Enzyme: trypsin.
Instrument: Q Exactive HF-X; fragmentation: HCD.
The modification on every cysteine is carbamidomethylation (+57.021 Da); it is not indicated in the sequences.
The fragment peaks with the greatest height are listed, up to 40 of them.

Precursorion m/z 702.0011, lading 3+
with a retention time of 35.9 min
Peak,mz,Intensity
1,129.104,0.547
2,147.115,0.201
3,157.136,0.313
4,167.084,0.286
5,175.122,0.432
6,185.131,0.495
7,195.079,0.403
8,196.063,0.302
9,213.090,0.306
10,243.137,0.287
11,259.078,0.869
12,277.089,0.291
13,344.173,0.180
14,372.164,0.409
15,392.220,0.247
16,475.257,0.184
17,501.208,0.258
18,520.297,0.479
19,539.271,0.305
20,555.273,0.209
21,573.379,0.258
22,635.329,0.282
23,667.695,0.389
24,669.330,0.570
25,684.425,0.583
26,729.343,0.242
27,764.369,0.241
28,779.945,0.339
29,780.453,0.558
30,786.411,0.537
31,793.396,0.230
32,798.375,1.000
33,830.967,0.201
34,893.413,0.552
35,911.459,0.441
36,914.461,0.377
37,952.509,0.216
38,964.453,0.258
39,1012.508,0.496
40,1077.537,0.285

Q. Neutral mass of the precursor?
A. With 1.00728 as the proton mass, (m/z − 1.00728) × 3 = 2102.981 Da.

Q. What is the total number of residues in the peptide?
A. Its length is 18 residues.

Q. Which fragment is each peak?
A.
y1 +K: 147.115
y4 +SSA: 392.220
y6 +NY: 669.330
y7 +E: 798.375
y8 +L: 911.459
y9 +T: 1012.508
y13²⁺: 729.343
y14²⁺ +K: 793.396
y16²⁺ +LE: 914.461
b2 +EM[Oxidation]: 277.089
y1-H2O: 129.104
b2-CH4SO: 213.090
b2-H2O: 259.078
b3-H2O: 372.164
b4-H2O: 501.208

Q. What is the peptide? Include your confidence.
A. EM[Oxidation]LEKPNSM[Oxidation]TLENYSSAK
Confidence in the match: high, 99%

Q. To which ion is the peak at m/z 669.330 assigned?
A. What appears at m/z 669.330 is y6, namely the last 6 residues (NYSSAK), charge 1+.

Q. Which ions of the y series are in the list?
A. y1, y4, y6, y7, y8, y9, y13, y14 and y16.

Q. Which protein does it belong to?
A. DNA-directed RNA polymerase subunit omega (rpoZ, A0A291KIU7, Brochothrix thermosphacta), residues 30 to 47.